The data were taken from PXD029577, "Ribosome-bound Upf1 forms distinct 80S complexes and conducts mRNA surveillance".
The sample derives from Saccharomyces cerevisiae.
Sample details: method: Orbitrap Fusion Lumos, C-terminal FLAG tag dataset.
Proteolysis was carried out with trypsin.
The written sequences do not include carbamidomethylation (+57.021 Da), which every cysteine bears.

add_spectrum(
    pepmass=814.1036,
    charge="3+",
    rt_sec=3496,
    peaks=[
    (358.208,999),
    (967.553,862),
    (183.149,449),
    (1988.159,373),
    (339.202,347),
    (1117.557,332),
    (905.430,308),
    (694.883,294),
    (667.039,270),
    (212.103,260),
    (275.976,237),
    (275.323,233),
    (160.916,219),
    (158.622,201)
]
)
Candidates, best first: {"IFNCLEQLVLQDPLQTGLPNK": 0.60, "other": 0.40}
Peak identities: 358.208 -> y3, 967.553 -> y9, 339.202 -> int(PLQ), 1117.557 -> b9, 905.430 -> b7, 212.103 -> int(PN)